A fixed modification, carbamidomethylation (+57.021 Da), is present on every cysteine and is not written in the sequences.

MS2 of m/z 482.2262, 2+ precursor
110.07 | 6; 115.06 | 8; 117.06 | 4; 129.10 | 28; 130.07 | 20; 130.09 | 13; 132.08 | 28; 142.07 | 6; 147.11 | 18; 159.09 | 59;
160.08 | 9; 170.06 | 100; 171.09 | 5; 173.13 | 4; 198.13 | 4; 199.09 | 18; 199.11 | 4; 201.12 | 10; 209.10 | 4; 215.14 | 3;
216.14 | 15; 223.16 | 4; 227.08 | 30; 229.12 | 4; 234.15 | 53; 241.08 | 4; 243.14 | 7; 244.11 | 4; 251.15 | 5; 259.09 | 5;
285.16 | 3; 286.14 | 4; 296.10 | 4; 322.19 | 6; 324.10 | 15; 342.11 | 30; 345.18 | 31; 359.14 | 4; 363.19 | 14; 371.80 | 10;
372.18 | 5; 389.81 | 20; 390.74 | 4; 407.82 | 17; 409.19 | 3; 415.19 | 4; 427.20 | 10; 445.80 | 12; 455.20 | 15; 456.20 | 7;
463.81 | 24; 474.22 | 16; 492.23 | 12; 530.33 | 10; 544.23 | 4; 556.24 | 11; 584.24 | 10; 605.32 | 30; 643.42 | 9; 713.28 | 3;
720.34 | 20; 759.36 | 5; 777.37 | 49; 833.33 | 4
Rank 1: WGDLEESK (prob. 99%)
Modified residues: none
Molecular formula: C42H62N10O16
Calculated mass: 962.4345 Da
Error: +3.4 ppm
Share of listed intensity explained: 42%
Bond coverage: 7 of 7
Residues the ladder does not order: none
Peak annotations:
- 147.11: y1
- 234.15: y2
- 363.19: y3
- 492.23: y4
- 605.32: y5
- 720.34: y6
- 777.37: y7
- 244.11: b2
- 359.14: b3
- 129.10: y1-H2O
- 130.09: y1-NH3
- 216.14: y2-H2O
- 345.18: y3-H2O
- 474.22: y4-H2O
- 759.36: y7-H2O
- 286.14: internal-GDL
- 372.18: internal-LEE
- 415.19: internal-GDLE
- 159.09: Imm-W

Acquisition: Sample organism: Homo sapiens. Peptide fragmentation: HCD.